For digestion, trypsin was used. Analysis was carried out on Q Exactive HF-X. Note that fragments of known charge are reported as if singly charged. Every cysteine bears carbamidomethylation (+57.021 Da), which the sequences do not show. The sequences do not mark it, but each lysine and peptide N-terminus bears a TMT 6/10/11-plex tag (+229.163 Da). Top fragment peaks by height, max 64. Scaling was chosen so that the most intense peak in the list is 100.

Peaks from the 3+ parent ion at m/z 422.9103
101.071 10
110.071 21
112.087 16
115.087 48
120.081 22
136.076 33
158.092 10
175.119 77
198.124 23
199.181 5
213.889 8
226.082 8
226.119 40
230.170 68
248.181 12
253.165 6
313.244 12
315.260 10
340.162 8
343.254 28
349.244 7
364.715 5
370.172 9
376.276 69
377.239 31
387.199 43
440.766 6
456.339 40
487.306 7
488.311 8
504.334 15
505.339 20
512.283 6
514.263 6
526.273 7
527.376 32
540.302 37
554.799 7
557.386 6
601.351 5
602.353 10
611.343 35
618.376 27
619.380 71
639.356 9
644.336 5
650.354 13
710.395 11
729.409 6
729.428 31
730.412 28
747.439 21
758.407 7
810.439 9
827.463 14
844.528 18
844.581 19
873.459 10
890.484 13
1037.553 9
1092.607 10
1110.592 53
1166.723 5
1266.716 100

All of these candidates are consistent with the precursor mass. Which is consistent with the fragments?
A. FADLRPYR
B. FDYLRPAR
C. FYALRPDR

FYALRPDR, labeled C.

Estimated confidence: 0.98
Ion assignments: imm(R-NH3) (112.087), imm(F) (120.081), imm(Y) (136.076), y1-NH3+ (158.092), y1+ (175.119), whole tag (230.170), a1+ (349.244), y3-NH3+ (370.172), b1+ (377.239), y3+ (387.199), b5++ (440.766), y4-NH3+ (526.273), b2+ (540.302), b3+ (611.343), y5-NH3+ (639.356), y6-NH3+ (710.395), y7-NH3+ (873.459), y7+ (890.484), b7+ (1092.607), prec+ (1266.716)